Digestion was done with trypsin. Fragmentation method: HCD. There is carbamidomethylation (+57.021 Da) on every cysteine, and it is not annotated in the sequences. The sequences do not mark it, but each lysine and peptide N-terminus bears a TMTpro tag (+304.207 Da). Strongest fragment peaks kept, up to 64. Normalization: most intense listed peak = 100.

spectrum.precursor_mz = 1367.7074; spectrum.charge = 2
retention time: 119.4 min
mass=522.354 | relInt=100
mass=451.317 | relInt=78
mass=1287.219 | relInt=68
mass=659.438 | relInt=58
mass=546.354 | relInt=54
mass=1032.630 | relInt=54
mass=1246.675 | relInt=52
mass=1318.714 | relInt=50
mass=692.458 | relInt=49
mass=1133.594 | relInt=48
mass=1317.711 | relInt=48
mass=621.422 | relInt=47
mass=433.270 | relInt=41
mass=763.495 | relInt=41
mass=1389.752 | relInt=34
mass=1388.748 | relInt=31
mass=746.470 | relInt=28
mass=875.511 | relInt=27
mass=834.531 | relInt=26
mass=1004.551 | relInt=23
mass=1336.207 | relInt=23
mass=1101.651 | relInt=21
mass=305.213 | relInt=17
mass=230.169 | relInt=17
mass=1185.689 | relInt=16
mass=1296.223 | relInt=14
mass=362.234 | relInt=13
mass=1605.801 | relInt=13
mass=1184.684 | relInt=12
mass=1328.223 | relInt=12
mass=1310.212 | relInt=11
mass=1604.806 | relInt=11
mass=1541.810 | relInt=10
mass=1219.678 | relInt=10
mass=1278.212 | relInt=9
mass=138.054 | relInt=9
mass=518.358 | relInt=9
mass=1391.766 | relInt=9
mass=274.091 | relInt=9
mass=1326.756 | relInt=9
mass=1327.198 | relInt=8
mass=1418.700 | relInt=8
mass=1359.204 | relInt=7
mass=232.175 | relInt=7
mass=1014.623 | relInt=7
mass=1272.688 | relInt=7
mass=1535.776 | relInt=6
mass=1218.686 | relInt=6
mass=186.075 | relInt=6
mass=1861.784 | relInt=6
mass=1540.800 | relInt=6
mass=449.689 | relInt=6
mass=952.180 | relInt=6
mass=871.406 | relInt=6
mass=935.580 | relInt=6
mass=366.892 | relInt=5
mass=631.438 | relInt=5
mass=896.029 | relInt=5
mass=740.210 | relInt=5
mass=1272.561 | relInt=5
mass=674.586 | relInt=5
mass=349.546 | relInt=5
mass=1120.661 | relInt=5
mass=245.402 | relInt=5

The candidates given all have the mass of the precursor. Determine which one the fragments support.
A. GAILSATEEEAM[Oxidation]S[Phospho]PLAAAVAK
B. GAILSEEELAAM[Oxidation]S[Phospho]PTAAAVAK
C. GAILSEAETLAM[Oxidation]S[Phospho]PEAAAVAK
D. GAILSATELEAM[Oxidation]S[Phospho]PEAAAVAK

B, namely GAILSEEELAAM[Oxidation]S[Phospho]PTAAAVAK.

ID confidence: firm, 99%
Assigned peaks: 305.213 is whole tag, 362.234 is b1, 433.270 is b2, 451.317 is y1, 518.358 is a3, 522.354 is y2, 546.354 is b3, 621.422 is y3, 631.438 is a4, 659.438 is b4, 692.458 is y4, 746.470 is b5, 763.495 is y5, 834.531 is y6, 875.511 is b6, 935.580 is y7, 1004.551 is b7, 1014.623 is y8-H2O, 1032.630 is y8, 1101.651 is y9-H3PO4, 1133.594 is b8, 1218.686 is a9, 1246.675 is b9, 1317.711 is b10, 1318.714 is precursor-H3PO4++, 1359.204 is precursor-NH3++, 1388.748 is b11, 1389.752 is b11 M+1, 1535.776 is b12, 1604.806 is b13-H3PO4, 1605.801 is b13-H3PO4 M+1